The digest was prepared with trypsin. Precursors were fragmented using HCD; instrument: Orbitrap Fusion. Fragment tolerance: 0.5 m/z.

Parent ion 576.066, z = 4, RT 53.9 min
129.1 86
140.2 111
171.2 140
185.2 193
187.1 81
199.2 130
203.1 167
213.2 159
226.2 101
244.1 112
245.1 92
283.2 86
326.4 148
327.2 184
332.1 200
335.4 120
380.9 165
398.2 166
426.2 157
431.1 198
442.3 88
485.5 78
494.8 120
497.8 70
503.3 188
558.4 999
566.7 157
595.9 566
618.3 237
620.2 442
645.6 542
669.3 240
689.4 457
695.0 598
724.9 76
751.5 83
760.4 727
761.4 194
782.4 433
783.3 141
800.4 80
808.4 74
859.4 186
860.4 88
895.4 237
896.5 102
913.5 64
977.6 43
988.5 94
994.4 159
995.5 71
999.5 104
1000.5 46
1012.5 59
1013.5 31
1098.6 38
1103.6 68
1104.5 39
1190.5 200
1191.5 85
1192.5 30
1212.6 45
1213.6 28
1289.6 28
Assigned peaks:
mz,ion
503.3,y4
618.3,y5
689.4,y6
760.4,y7
380.9,y7(2+)
859.4,y8
988.5,y9
494.8,y9(2+)
1103.6,y10
1190.5,y11
595.9,y11(2+)
1289.6,y12
645.6,y12(2+)
695.0,y13(2+)
751.5,y14(2+)
808.4,y15(2+)
620.2,y17(3+)
724.9,y20(3+)
800.4,b7
913.5,b8
1012.5,b9
129.1,y1-H2O
426.2,b4-H2O
669.3,b6-H2O
782.4,b7-H2O
895.4,b8-H2O
203.1,a2
761.4,y7 13C
860.4,y8 13C
1013.5,b9 13C
1104.5,y10 13C
1191.5,y11 13C
Putative peptide: ETNVSRIIVVSDEVAADTVRK (prob. 99%)
Chemical formula: C97H169N29O35; Cleavages seen: 14 of 20; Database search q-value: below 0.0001; Observed mass: 2300.235 Da; Residues the ladder does not order: T2-V4, S5-R6, T18-K21